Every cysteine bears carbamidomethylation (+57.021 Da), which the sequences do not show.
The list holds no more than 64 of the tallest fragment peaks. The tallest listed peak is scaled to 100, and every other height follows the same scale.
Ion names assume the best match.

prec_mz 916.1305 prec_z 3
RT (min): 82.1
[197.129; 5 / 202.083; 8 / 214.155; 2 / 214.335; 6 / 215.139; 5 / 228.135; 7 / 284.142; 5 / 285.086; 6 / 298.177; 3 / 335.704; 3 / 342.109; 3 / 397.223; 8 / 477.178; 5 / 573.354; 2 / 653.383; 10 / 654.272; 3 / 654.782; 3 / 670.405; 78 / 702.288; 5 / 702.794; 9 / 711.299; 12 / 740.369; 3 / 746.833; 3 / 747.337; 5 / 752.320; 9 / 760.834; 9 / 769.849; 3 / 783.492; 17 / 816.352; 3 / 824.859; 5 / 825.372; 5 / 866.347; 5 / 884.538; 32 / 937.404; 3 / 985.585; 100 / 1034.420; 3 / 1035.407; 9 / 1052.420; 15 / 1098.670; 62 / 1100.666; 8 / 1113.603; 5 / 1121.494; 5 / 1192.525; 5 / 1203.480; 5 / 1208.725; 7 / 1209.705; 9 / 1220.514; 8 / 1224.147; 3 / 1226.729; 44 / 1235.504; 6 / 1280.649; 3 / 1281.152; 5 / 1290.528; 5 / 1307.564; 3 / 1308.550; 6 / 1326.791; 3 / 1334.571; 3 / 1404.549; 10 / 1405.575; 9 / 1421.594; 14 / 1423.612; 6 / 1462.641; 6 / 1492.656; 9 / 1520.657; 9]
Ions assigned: internal IT-H2O at 197.129; internal SN at 202.083; internal IT at 215.139; internal VQ at 228.135; internal PW at 284.142; b2-NH3 at 285.086; y5^2 at 335.704; b3-NH3 at 342.109; internal IPW at 397.223; y4 at 573.354; y5-NH3 at 653.383; b11^2 at 654.272; y5 at 670.405; b12-H2O^2 at 702.288; b12-NH3^2 at 702.794; b12^2 at 711.299; b13-NH3^2 at 752.320; b13^2 at 760.834; y6 at 783.492; b14-NH3^2 at 816.352; b14^2 at 824.859; y7 at 884.538; b7 at 937.404; y8 at 985.585; b8-H2O at 1034.420; b8-NH3 at 1035.407; b8 at 1052.420; y9 at 1098.670; a10 at 1192.525; b10-NH3 at 1203.480; y10-H2O at 1208.725; y10-NH3 at 1209.705; b10 at 1220.514; y10 at 1226.729; y22^2 at 1280.649; y22^2 isotope at 1281.152; b11-NH3 at 1290.528; b11 at 1307.564; b12-NH3 at 1404.549; b12 at 1421.594; b13 at 1520.657
Best candidate: WN(+0.98)GYCVRDPASNVQITTIPWIVR, 90%
Precursor mass error: -0.0 ppm; Explained intensity: 84%; Backbone bonds with an ion: 13 of 22; From protein: Uncharacterized protein (DPMN_037637, A0A9D4RQ01); Observed mass: 2745.370 Da

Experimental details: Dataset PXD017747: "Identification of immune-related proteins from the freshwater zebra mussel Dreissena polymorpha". Sampled organism(s): Dreissena polymorpha. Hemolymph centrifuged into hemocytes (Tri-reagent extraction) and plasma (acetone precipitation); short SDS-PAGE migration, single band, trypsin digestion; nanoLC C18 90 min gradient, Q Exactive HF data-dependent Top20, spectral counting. Enzymatic digestion was performed using trypsin. Measurements were performed with Q Exactive HF as the instrument.